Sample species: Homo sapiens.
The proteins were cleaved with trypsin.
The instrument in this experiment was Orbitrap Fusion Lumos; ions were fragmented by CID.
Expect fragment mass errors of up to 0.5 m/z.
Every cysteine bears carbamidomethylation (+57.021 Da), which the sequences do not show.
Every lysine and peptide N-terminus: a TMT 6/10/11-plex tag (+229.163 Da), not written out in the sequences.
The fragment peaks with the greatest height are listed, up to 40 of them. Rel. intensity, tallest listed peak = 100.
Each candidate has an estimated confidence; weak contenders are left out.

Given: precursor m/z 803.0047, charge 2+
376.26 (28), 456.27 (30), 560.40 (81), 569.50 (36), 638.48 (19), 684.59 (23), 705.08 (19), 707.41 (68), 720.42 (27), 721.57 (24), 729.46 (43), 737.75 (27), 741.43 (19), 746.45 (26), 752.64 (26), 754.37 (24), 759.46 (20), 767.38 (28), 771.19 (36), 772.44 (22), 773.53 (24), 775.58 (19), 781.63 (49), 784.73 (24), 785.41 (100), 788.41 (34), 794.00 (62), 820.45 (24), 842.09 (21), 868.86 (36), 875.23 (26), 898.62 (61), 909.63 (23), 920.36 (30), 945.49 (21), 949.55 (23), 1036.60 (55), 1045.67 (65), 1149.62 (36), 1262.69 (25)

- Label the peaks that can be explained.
  y1 +K at 376.26, y3 +PS at 560.40, y4 +F at 707.41, y5 +I at 820.45, y6 +E at 949.55, y7 +S at 1036.60, y8 +L at 1149.62, y9 +L at 1262.69, b2 +LL at 456.27, b3 +L at 569.50, b5 +SE at 785.41, b6 +I at 898.62, b7 +F at 1045.67, b4-H2O at 638.48, b5-H2O at 767.38, parent-H2O++ at 794.00

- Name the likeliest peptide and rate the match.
  LLLSEIFPSK [99%]

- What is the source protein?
  2-(3-amino-3-carboxypropyl)histidine synthase subunit 1 (DPH1, Q9BZG8), residues 318 to 327.

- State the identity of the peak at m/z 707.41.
  m/z 707.41 is assigned as y4, that is, the last 4 residues (FPSK), charge 1+.